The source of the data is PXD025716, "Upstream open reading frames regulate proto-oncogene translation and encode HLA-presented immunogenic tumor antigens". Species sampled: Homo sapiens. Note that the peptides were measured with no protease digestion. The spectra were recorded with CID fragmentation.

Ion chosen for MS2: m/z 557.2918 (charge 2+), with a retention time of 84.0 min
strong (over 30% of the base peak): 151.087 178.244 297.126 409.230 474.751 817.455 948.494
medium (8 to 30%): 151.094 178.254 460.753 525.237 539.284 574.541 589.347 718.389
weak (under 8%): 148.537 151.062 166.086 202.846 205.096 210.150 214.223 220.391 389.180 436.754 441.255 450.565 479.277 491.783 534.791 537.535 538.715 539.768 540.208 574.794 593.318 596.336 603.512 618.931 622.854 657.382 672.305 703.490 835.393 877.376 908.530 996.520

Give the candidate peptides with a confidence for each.
RTALFEVMF
Estimated probability: 99%
Could also be: nothing close

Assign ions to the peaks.
817.455  b7
474.751  b8^2+
948.494  b8
409.230  b7^2+
297.126  y2
718.389  b6
589.347  b5
525.237  y4
166.086  y1
672.305  y5

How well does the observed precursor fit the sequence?
The m/z should be 557.2917 in theory, so the error is +0.2 ppm.

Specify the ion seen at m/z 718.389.
Identity of m/z 718.389: b6 - the first 6 residues (RTALFE), charge 1+.